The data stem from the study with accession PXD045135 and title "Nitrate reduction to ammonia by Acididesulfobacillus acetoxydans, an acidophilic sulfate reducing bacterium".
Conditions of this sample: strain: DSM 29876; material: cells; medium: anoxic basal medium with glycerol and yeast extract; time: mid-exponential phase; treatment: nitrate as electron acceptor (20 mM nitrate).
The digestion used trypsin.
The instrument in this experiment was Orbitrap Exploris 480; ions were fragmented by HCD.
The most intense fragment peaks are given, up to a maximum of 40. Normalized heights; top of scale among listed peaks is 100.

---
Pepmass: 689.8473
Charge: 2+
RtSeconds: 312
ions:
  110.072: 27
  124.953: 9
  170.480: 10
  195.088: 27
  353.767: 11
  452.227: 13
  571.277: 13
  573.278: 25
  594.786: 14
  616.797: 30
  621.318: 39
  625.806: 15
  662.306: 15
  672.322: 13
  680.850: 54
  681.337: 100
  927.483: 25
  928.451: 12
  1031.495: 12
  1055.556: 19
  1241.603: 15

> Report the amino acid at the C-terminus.
Lysine, K.

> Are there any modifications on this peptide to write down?
None.

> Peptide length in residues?
The peptide has 12 residues.

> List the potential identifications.
HGEKHKENANSK
How sure: near certain

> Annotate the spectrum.
Imm-H = 110.07; b2 = 195.09; b4 = 452.23; b5-H2O = 571.28; b10++ = 573.28; b11++ = 616.80; y11++ = 621.32; y6 = 662.31; p-H2O++ = 680.85; p-NH3++ = 681.34; b9 = 1031.50; y9 = 1055.56; y11 = 1241.60

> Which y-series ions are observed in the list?
y6, y9 and y11.

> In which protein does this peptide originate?
PIN domain protein (DEACI_0696, A0A8S0XV71), residues 157 to 168.

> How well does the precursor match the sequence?
Calculated m/z 689.8447 implies an error of +3.7 ppm.

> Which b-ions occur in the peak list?
b2, b4, b9, b10 and b11.